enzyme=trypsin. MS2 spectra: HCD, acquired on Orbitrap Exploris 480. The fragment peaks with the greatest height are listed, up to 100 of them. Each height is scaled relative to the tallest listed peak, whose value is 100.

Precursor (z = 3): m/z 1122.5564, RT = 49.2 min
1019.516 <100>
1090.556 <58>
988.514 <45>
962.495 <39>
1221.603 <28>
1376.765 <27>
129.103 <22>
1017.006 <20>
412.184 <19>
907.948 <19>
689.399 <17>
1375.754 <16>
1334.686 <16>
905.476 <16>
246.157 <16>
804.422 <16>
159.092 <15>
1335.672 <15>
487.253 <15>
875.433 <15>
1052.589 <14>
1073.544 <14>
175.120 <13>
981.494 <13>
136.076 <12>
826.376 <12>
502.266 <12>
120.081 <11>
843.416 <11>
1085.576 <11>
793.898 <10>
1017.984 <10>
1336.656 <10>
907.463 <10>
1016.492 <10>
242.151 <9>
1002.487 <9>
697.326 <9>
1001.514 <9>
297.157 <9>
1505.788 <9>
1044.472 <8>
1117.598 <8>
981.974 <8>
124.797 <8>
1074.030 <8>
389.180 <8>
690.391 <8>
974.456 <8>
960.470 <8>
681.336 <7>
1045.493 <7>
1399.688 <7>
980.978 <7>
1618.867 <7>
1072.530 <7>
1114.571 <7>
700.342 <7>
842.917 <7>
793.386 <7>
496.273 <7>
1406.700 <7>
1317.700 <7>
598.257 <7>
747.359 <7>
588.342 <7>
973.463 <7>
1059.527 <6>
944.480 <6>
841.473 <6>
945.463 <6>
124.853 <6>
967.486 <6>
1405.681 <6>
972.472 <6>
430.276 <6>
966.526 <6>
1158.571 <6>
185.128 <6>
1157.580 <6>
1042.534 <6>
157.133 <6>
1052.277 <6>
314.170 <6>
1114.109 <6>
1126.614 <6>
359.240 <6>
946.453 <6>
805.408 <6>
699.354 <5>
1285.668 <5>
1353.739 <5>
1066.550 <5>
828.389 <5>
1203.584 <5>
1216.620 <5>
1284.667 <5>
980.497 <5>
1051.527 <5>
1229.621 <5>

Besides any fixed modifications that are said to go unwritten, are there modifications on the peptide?
No modification to report.

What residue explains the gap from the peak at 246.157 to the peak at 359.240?
The observed gap, 113.083, agrees with the residue mass of leucine or isoleucine (L/I), 113.084.

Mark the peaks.
175.120,y1+
246.157,y2+
359.240,y3+
430.276,y4+
588.342,y6+
689.399,y7+
804.422,y8+
905.476,y9+
962.495,y10+
1019.516,y11+
1090.556,y12+
1221.603,y13+
1334.686,y14+
487.253,b5+
747.359,b7+
875.433,b9+
988.514,b10+
1085.576,b11+
1284.667,b13+
1399.688,b14+
700.342,b14++
793.386,b15++
842.917,b16++
980.978,b18++
1016.492,b19++
944.480,y10-H2O+
945.463,y10-NH3+
1001.514,y11-H2O+
1002.487,y11-NH3+
1072.530,y12-H2O+
1203.584,y13-H2O+
972.472,b18-NH3++
157.133,internal-AL-CO
185.128,internal-AL
242.151,internal-GAL
297.157,internal-PAQ
389.180,internal-PYGA
412.184,internal-PAQD
502.266,internal-PYGAL
120.081,imm. F
136.076,imm. Y
159.092,imm. W
843.416,b16++ isotope
1285.668,b13+ isotope

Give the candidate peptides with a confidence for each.
KAASEPYGALPAQDWVEFALMAGGTDTSAAIAR - high, 99%

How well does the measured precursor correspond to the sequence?
The error is +2.3 ppm relative to the theoretical m/z of 1122.5539.

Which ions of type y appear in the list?
y1, y2, y3, y4, y6, y7, y8, y9, y10, y11, y12, y13 and y14.

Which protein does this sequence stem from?
ADP-ribosylglycohydrolase family protein (DVU_3282, Q725Z2, Nitratidesulfovibrio vulgaris), residues 187 to 219.

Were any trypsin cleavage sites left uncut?
Yes: after K1 (1 in all).